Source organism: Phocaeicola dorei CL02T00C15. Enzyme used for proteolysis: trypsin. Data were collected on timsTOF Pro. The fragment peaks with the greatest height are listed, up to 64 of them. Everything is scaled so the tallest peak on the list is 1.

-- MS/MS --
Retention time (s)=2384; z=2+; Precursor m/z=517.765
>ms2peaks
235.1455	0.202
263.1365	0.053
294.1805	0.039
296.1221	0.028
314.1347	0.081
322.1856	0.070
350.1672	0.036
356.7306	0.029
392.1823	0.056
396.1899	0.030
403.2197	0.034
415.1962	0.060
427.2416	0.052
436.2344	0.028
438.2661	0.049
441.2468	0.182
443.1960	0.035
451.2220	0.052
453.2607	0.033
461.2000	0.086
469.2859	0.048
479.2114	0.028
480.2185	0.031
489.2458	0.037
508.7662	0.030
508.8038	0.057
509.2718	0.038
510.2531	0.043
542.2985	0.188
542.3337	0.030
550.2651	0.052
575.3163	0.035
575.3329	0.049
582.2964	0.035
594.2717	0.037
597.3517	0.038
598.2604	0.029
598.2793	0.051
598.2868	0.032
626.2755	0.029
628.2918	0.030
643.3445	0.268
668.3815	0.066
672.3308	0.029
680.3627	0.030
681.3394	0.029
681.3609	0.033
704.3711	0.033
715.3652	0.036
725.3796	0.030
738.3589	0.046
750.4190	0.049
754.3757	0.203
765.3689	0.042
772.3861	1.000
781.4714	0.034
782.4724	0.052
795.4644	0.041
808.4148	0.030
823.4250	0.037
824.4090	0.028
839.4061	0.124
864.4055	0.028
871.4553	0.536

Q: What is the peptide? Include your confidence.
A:
1. YVETTFFK	0.99

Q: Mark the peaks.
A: [(294.1805, "y2"), (441.2468, "y3"), (542.2985, "y4"), (643.3445, "y5"), (772.3861, "y6"), (871.4553, "y7"), (436.2344, "y7^2"), (263.1365, "b2"), (392.1823, "b3"), (594.2717, "b5"), (754.3757, "y6-H2O"), (235.1455, "a2"), (508.7662, "prec-H2O^2"), (396.1899, "internal-TFF"), (479.2114, "internal-ETTF"), (509.2718, "prec-H2O^2 13C")]

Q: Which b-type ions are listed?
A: b2, b3 and b5.

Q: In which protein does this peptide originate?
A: Lipoprotein (FSA04_14270, A0A5C6L4Y0), residues 99 to 106; it is shared, with other genes numbering 2.

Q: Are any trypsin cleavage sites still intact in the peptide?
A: Zero.

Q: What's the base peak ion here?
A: Assignment for m/z 772.3861: y6, i.e. the last 6 residues (ETTFFK), charge 1+.